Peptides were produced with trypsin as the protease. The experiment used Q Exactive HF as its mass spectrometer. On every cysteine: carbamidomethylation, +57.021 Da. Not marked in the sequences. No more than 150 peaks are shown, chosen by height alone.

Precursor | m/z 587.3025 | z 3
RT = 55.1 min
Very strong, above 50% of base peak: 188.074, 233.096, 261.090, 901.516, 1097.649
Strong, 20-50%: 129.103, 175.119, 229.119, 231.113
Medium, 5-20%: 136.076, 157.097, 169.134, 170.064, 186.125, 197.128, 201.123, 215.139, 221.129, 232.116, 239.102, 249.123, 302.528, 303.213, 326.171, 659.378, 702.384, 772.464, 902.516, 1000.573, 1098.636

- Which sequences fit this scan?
  MEIDSSPVEIDQLKR (prob. 0.99)

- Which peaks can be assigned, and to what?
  [(169.134, "internal-PV-28"), (175.119, "y(1)"), (197.128, "internal-PV"), (201.123, "internal-ID-28"), (229.119, "internal-ID"), (233.096, "a(2)"), (261.090, "b(2)"), (303.213, "y(2)"), (326.171, "internal-PVE"), (659.378, "y(5)"), (772.464, "y(6)"), (901.516, "y(7)"), (902.516, "y(7) M+1"), (1000.573, "y(8)"), (1097.649, "y(9)")]

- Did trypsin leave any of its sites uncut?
  After K14; 1 in total.

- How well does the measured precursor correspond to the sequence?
  The calculated m/z comes out at 587.3013, for an error of +2.0 ppm.

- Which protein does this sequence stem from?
  AAA domain-containing protein (F6W70_00990, A0AAD3ZYJ2, Microbacterium maritypicum), residues 259 to 273; number of other genes with the same peptide: 1.